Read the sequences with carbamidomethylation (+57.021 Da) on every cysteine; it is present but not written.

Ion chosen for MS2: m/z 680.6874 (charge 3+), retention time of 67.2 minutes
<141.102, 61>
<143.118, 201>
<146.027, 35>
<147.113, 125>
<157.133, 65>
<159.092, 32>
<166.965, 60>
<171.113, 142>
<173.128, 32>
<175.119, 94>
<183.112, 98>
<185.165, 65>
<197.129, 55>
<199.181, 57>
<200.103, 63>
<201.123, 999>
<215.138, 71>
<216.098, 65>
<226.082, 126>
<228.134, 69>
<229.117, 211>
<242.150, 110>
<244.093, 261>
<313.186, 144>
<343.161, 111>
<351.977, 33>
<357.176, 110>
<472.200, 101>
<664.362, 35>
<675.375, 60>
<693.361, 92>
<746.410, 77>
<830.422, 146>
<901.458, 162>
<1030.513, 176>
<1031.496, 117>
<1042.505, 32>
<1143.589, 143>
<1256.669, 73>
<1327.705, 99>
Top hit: DLNELQALIEAHFENRK
Confidence: 99%
Next best: none in contention
Modifications: none; Formula: C89H142N26O29; Calculated mass: 2039.0436 Da; Error: -1.6 ppm; Bond coverage: 11 of 16; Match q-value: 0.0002; Source protein: Troponin T, cardiac muscle (TNNT2, P45379); Residues: 108-124
Ion assignments: 147.113 (y1); 693.361 (y5); 830.422 (y6); 901.458 (y7); 1030.513 (y8); 1143.589 (y9); 1256.669 (y10); 1327.705 (y11); 664.362 (y11^2+); 229.117 (b2); 343.161 (b3); 472.200 (b4); 201.123 (a2); 200.103 (int(QA)); 216.098 (int(NE-28)); 226.082 (int(NE-18)); 228.134 (int(LN)); 242.150 (int(LQ)); 244.093 (int(NE)); 313.186 (int(LQA)); 357.176 (int(LNE))

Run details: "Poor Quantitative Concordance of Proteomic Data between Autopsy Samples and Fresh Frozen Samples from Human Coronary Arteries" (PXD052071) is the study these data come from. The material is from Homo sapiens. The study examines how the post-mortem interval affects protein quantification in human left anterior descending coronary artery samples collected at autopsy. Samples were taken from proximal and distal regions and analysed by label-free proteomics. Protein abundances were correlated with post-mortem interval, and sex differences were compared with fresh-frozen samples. Sample conditions: material: left anterior descending coronary artery, proximal segment. The enzyme used for digestion was trypsin. The instrument was Q Exactive HF, and the fragmentation method was HCD.